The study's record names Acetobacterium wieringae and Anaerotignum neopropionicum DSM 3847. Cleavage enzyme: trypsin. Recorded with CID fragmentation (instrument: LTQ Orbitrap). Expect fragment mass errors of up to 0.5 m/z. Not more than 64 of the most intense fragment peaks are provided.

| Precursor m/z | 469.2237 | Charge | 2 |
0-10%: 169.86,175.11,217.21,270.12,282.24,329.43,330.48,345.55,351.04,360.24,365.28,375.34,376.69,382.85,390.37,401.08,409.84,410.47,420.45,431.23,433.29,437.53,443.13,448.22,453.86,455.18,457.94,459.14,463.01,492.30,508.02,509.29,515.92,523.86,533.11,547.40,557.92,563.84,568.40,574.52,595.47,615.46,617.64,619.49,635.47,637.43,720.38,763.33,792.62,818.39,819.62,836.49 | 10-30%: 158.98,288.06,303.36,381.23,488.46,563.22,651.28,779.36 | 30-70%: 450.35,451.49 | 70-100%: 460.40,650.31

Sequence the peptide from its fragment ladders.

At charge 2+, a precursor m/z of 469.2237 gives a neutral mass of 936.433 Da.

y series from the C-terminal end, starting value H2O + H+ (19.018):
y1 175.11: +156.09 = R
y2 303.36: +128.25 = K/Q
y3 450.35: +146.99 = perhaps F, or M(+15.99)
y4 563.22: +112.87 = L/I
y5 650.31: +87.09 = S
y6 779.36: +129.05 = E
y7 836.49: +57.13 = G
Between the last y ion and the whole peptide (MH+): 100.95 = T

Stepping through the b ions from the N-terminus, beginning from a proton (1.007):
b2 158.98: +157.97 = a mass that would fit A + S, or G + T
b3 288.06: +129.08 = E
b4 375.34: +87.28 = S
b5 488.46: +113.12 = L/I
b7 763.33: +274.87 = a mass that would fit C(+57.02) + D, or F + K/Q, or K/Q + M(+15.99)
The last b ion falls 156.10 short of MH+ minus water, which corresponds to R

So far the sequence reads TGESL[146.99 Da](K/Q)R, with masses in place of the unread parts. L is written for L/I.

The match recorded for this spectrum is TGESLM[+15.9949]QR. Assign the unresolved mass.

M[+15.9949] weighs 147.035, for the gap of 146.99.
The whole peptide comes to 936.433 Da, against 936.433 measured.

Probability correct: 0.99
Peaks accounted for: [(158.98, "b2"), (175.11, "y1"), (270.12, "b3-H2O"), (288.06, "b3"), (303.36, "y2"), (375.34, "b4"), (381.23, "y6-H2O^2"), (390.37, "y6^2"), (450.35, "y3"), (460.40, "prec-H2O^2"), (488.46, "b5"), (563.22, "y4"), (650.31, "y5"), (651.28, "y5 13C"), (763.33, "b7"), (779.36, "y6"), (818.39, "y7-H2O"), (836.49, "y7")]